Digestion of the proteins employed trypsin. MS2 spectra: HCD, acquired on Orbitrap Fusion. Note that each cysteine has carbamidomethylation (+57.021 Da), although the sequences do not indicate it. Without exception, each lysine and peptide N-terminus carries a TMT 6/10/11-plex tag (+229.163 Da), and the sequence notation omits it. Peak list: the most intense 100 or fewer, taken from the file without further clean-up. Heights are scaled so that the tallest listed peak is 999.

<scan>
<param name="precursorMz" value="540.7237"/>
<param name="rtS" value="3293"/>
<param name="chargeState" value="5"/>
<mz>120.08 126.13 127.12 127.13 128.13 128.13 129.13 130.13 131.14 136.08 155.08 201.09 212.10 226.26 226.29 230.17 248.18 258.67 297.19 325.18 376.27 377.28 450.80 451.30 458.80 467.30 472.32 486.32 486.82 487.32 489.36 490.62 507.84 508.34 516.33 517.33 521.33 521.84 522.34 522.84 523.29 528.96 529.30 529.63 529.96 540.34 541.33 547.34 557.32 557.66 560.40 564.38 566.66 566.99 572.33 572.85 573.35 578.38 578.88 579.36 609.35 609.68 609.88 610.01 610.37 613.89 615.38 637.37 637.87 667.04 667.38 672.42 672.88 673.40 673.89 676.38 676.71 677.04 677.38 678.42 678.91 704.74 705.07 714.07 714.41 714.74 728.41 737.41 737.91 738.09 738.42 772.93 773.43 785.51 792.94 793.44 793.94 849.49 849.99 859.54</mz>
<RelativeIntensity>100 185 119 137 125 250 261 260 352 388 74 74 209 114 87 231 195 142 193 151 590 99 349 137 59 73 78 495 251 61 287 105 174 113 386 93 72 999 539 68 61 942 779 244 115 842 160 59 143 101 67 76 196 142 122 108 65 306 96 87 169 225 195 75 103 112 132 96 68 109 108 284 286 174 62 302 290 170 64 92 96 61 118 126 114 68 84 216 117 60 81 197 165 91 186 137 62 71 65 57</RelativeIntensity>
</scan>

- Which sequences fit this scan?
    AKLEAAIAEAEERGELALK, 0.99

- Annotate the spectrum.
  126.13 = reporter, 127.12 = reporter, 127.13 = reporter, 128.13 = reporter, 128.13 = reporter, 129.13 = reporter, 130.13 = reporter, 131.14 = reporter, 230.17 = tag ion, 376.27 = y1, 450.80 = b4^2, 451.30 = b4^2 M+1, 486.32 = b5^2, 486.82 = b5^2 M+1, 487.32 = b5^2 M+2, 489.36 = y2, 521.84 = b6^2, 522.34 = b6^2 M+1, 522.84 = b6^2 M+2, 560.40 = y3, 572.85 = y8^2, 573.35 = y8^2 M+1, 578.38 = b7^2, 578.88 = b7^2 M+1, 613.89 = b8^2, 637.37 = y9^2, 637.87 = y9^2 M+1, 672.88 = y10^2, 676.38 = b15^3, 676.71 = b15^3 M+1, 677.04 = b15^3 M+2, 677.38 = b15^3 M+3, 678.42 = b9^2, 678.91 = b9^2 M+1, 714.07 = b16^3, 714.41 = b16^3 M+1, 714.74 = b16^3 M+2, 737.41 = y11^2, 737.91 = y11^2 M+1, 738.42 = y11^2 M+2, 772.93 = y12^2, 773.43 = y12^2 M+1, 859.54 = y6

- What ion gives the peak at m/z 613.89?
  At m/z 613.89 the ion is b8^2, which denotes the first 8 residues (AKLEAAIA), charge 2+.

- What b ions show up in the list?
  b4, b5, b6, b7, b8, b9, b15 and b16.

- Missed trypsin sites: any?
  2, C-terminal to K2 and R13.